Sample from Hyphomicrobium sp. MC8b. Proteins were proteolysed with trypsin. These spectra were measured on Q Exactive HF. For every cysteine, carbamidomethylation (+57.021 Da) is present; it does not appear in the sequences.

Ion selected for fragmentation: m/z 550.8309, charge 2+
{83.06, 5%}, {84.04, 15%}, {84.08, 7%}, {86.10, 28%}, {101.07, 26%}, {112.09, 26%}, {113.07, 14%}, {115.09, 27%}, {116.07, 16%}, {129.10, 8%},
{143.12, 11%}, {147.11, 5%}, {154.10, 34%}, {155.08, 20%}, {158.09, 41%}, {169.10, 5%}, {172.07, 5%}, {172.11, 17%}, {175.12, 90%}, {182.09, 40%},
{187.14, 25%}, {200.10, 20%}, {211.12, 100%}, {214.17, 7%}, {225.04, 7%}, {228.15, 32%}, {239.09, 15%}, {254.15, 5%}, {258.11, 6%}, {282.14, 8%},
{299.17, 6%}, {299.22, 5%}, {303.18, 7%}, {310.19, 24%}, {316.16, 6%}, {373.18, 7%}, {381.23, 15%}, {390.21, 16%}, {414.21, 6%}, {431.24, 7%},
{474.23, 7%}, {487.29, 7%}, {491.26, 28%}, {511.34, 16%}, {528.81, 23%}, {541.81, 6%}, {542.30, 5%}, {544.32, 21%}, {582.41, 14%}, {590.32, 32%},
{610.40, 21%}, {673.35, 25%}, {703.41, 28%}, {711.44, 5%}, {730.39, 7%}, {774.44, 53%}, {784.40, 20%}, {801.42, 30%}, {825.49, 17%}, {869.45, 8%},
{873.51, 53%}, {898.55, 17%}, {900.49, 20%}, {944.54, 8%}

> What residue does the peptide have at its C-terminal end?
Arginine (R)

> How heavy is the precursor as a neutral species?
1099.647 Da, the result of (m/z minus 1.00728) times 2.

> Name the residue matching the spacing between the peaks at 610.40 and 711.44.
Between the peaks lies a gap of 101.04, matching threonine (T), for which the residue mass is 101.05.

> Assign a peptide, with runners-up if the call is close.
ARVALVTGGTR 99%

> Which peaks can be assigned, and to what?
y1 = 175.12; y4 = 390.21; y5 = 491.26; y6 = 590.32; y7 = 703.41; y8 = 774.44; y9 = 873.51; b2 = 228.15; b5 = 511.34; b6 = 610.40; b7 = 711.44; b9 = 825.49; y1-NH3 = 158.09; y3-NH3 = 316.16; y4-NH3 = 373.18; y5-NH3 = 474.23; b2-NH3 = 211.12; b3-NH3 = 310.19; b4-NH3 = 381.23; a3 = 299.22; a6 = 582.41; L/I immonium = 86.10; R-NH3 immonium = 112.09

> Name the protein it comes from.
3-oxoacyl-[acyl-carrier-protein] reductase /acetoacetyl-CoA reductase (SAMN04488557_2761, A0A1I7NQ42, Hyphomicrobium facile), residues 2 to 12 (not unique: other genes encoding it, 1).

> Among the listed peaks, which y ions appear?
y1, y4, y5, y6, y7, y8 and y9.

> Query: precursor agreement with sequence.
Expected m/z 550.8304; deviation +1.0 ppm.

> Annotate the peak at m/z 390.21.
Peak m/z 390.21 -> y4: the last 4 residues (GGTR), charge 1+.